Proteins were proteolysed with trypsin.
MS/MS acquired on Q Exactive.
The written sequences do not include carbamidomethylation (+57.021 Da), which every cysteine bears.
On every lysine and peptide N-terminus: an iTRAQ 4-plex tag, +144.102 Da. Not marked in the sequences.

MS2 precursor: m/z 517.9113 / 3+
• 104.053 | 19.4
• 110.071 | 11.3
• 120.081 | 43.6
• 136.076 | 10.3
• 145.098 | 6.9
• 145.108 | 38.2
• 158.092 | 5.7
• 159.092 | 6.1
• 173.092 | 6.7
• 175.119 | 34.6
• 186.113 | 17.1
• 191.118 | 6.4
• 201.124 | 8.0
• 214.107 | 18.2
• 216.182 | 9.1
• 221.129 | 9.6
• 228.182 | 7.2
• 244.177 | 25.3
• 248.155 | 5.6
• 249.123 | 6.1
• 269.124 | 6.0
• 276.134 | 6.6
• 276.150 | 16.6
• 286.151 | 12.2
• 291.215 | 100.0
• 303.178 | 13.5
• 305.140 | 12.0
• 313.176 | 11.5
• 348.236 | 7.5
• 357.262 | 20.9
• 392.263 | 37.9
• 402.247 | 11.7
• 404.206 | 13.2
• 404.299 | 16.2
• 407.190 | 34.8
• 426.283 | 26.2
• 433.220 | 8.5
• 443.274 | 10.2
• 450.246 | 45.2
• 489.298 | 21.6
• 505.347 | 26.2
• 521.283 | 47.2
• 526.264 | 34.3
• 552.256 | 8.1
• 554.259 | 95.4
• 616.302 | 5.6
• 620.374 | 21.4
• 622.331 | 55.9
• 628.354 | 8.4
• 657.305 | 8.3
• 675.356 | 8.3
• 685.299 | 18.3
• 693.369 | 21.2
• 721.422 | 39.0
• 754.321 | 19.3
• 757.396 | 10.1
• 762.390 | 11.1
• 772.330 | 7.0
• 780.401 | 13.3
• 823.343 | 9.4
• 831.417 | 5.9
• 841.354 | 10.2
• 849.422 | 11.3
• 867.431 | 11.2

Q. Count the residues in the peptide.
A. Length: 12 residues.

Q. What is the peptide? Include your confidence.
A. MMFMSSATAFQR, firm, 99%

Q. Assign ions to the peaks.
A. immonium M at 104.053 | immonium F at 120.081 | int(AT-CO) at 145.098 | intact tag at 145.108 | y1-NH3 at 158.092 | int(AT) at 173.092 | y1 at 175.119 | a1 at 248.155 | int(FQ) at 276.134 | b1 at 276.150 | y2-NH3 at 286.151 | y2 at 303.178 | b2 at 407.190 | y3-NH3 at 433.220 | y3 at 450.246 | y4 at 521.283 | a3 at 526.264 | b3 at 554.259 | y5 at 622.331 | a4 at 657.305 | y6-H2O at 675.356 | b4 at 685.299 | y6 at 693.369 | b5-H2O at 754.321 | y7-H2O at 762.390 | b5 at 772.330 | y7 at 780.401 | b6-H2O at 841.354 | y8-H2O at 849.422 | y8 at 867.431

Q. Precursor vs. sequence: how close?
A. The calculated m/z comes out at 517.9128, for an error of -2.9 ppm.

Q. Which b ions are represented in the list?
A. b1, b2, b3, b4 and b5.